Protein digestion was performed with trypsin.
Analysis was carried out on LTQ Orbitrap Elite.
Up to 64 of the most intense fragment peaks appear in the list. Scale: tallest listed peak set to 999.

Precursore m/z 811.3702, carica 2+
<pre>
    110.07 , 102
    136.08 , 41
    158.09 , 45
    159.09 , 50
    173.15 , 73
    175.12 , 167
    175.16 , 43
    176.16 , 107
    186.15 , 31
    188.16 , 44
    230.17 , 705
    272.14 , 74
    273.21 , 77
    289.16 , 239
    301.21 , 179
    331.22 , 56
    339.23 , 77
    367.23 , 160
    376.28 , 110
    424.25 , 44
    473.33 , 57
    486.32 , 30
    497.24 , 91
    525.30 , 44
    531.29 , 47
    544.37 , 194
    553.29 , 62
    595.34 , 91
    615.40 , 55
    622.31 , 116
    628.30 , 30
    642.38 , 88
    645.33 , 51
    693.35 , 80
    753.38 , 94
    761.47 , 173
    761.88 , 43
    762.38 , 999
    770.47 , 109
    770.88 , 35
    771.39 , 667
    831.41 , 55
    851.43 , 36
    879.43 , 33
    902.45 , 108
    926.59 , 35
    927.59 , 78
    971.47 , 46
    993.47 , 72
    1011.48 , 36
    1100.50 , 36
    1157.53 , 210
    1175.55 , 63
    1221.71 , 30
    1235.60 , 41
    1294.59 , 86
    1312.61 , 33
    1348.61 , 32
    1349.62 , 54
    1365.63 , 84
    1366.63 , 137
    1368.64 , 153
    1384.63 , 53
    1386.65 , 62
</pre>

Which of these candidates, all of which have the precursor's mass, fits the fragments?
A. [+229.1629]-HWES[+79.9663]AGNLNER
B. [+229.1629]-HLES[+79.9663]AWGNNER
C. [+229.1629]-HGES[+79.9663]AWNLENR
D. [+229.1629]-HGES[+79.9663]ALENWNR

C, namely [+229.1629]-HGES[+79.9663]AWNLENR. The b and y ions that match come to 4 for A, 2 for B, 9 for C and 7 for D.

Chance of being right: 0.99
Annotated peaks:
m/z 110.07: imm H
m/z 158.09: y1-NH3
m/z 159.09: imm W
m/z 175.12: y1
m/z 230.17: cleaved tag
m/z 272.14: y2-NH3
m/z 289.16: y2
m/z 339.23: a1
m/z 367.23: b1
m/z 424.25: b2
m/z 497.24: b7-H3PO4(2+)
m/z 525.30: a3
m/z 531.29: y4
m/z 553.29: b3
m/z 622.31: b4-H3PO4
m/z 628.30: y5-NH3
m/z 645.33: y5
m/z 693.35: b5-H3PO4
m/z 762.38: prec-H3PO4(2+)
m/z 831.41: y6
m/z 879.43: b6-H3PO4
m/z 902.45: y7
m/z 971.47: y8-H3PO4
m/z 993.47: b7-H3PO4
m/z 1100.50: y9-H3PO4
m/z 1157.53: y10-H3PO4
m/z 1235.60: b9-H3PO4